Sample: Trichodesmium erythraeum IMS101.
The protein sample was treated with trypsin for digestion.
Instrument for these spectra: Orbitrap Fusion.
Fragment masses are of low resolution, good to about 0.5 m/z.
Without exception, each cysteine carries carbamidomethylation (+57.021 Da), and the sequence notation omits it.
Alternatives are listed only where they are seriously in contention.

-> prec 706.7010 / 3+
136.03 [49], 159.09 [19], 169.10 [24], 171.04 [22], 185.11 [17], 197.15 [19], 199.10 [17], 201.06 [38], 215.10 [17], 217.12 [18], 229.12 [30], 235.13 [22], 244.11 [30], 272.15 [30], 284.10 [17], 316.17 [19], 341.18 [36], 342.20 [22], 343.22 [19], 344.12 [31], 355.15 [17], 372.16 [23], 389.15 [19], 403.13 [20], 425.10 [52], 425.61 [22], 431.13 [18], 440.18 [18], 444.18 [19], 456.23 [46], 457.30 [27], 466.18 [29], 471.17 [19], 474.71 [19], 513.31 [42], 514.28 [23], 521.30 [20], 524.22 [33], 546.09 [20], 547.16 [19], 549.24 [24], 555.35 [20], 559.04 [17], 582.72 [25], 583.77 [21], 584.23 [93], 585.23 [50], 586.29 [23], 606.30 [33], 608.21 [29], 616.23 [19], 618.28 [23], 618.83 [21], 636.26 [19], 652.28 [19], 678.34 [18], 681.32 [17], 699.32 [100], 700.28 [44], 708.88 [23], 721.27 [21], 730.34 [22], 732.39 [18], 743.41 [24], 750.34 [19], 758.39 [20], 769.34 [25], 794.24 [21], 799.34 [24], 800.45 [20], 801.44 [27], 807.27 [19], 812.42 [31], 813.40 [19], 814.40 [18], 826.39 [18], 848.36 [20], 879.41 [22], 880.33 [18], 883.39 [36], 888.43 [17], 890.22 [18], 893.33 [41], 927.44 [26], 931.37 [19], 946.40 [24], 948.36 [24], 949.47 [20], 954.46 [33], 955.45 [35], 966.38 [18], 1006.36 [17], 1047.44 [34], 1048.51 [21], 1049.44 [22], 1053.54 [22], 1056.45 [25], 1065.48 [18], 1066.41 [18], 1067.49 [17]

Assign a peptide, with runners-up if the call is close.
1. TPYVM(ox)IGTSVVAAIDAGPSPR | secure, 99%

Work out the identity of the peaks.
272.15 (y2), 456.23 (y4), 513.31 (y5), 584.23 (y6), 699.32 (y7), 812.42 (y8), 883.39 (y9), 954.46 (y10), 1053.54 (y11), 199.10 (b2), 608.21 (b5), 721.27 (b6), 879.41 (b8), 966.38 (b9), 1065.48 (b10), 618.28 (b12^2), 681.32 (y7-H2O), 344.12 (b3-H2O), 524.22 (b10-H2O^2), 171.04 (a2), 136.03 (imm Y), 700.28 (y7 13C), 813.40 (y8 13C)